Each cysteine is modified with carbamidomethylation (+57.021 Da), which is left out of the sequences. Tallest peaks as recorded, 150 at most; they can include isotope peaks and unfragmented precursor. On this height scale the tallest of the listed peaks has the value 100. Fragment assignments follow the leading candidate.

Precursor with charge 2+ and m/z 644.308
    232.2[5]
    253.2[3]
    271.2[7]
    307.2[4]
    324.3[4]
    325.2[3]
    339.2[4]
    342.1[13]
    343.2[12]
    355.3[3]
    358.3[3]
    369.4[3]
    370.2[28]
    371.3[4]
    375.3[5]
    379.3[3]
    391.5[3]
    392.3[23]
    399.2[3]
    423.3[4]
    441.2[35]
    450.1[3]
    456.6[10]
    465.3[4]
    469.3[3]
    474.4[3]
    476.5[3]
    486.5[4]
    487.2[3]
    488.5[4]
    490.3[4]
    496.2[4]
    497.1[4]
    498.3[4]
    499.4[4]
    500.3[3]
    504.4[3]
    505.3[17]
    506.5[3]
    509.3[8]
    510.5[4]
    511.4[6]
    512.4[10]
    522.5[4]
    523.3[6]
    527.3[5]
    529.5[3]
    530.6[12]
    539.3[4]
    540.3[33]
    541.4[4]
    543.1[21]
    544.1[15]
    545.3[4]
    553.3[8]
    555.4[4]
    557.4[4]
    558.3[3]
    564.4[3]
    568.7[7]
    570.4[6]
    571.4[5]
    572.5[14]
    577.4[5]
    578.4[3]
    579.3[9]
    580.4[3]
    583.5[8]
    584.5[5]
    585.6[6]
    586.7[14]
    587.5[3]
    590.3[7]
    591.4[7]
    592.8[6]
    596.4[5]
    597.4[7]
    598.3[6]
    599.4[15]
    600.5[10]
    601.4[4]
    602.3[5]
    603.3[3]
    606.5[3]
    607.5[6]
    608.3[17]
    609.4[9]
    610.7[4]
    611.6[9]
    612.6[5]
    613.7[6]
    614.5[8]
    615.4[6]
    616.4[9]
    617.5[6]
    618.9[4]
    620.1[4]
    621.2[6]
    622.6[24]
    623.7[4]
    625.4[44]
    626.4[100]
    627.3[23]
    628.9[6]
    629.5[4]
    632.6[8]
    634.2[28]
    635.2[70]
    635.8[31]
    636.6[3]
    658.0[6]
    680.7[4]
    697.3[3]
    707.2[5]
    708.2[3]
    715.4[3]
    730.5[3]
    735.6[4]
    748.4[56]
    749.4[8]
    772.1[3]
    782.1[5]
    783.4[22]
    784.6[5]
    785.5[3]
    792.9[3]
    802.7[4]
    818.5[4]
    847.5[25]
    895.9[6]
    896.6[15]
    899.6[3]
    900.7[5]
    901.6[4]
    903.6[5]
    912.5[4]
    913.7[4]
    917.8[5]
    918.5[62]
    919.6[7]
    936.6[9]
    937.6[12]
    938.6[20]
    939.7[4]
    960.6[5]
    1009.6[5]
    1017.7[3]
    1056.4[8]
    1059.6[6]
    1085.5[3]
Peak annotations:
y2 +GR 232.2
y3 +C 392.3
y4 +L 505.3
y5 +E 634.2
y6 +N 748.4
y7 +V 847.5
y8 +A 918.5
y9 2+ +V 509.3
b2 +(fo)-QN 271.2
b3 +V 370.2
b4 +A 441.2
b5 +V 540.3
b7 +NE 783.4
b8 +L 896.6
b9 +C 1056.4
b2-H2O 253.2
b4-H2O 423.3
b5-NH3 523.3
a3 342.1
a6 626.4
precursor-H2O 2+ 635.2
b3 isotope 371.3
y4 isotope 506.5
b5 isotope 541.4
y6 isotope 749.4
b7 isotope 784.6
y8 isotope 919.6
Assignment: (fo)-QNVAVNELCGR
Estimated confidence: highly likely
PTMs: formylation on the N-terminus
Elemental formula: C51H86N18O19S
Calculated monoisotopic mass: 1286.6037 Da
Explained intensity: 43%
Species: Homo sapiens
Order not fixed by the main ion series: Q1-N2, G10-R11

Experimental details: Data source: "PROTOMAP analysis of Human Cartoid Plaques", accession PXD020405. The sample under study is from Homo sapiens. The sample: material: carotid atherosclerotic plaque tissue; clinical group: carotid atherosclerosis; method: SDS-PAGE in-gel tryptic digest, label-free LC-MS/MS; fraction: gel band 7. Digested with trypsin. Ions fragmented via CID. Fragment masses are of low resolution, good to about 0.5 m/z.